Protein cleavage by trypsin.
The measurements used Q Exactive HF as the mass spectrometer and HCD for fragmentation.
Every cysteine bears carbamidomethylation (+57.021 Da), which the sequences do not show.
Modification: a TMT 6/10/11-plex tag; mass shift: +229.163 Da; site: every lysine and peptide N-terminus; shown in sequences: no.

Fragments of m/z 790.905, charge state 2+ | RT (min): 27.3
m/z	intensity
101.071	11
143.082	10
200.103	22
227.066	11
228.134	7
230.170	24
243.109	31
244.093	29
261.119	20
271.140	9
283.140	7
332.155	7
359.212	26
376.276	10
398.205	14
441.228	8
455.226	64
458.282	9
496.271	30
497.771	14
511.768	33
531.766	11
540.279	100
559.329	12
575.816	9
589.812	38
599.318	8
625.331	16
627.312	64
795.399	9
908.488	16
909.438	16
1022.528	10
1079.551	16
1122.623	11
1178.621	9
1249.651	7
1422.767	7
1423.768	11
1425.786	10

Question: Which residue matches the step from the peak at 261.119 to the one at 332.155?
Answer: That is a gap of 71.036, so it matches alanine (A) (residue mass 71.037).

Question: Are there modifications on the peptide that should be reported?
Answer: Modifications to report: none.

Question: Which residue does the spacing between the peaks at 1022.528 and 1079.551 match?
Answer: They sit 57.023 apart, and that matches glycine (G) (residue mass 57.021).

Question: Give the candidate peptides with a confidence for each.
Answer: EHMPANIGVAAQN
ID confidence: very high

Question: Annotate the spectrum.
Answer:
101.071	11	Q immonium
143.082	10	internal AA
200.103	22	internal AQ
227.066	11	unknown
228.134	7	internal NI
230.170	24	tag ion
243.109	31	y(2)-H2O
244.093	29	y(2)-NH3
261.119	20	y(2)
271.140	9	internal AAQ
283.140	7	internal PAN
332.155	7	y(3)
359.212	26	b(1)
376.276	10	unknown
398.205	14	unknown
441.228	8	unknown
455.226	64	b(6) 2+
458.282	9	unknown
496.271	30	b(2)
497.771	14	unknown
511.768	33	b(7) 2+
531.766	11	b(8)-NH3 2+
540.279	100	b(8) 2+
559.329	12	unknown
575.816	9	unknown
589.812	38	b(9) 2+
599.318	8	a(3)
625.331	16	b(10) 2+
627.312	64	b(3)
795.399	9	b(5)
908.488	16	unknown
909.438	16	b(6)
1022.528	10	b(7)
1079.551	16	b(8)
1122.623	11	unknown
1178.621	9	b(9)
1249.651	7	b(10)
1422.767	7	unknown
1423.768	11	unknown
1425.786	10	unknown

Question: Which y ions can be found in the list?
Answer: y2 and y3.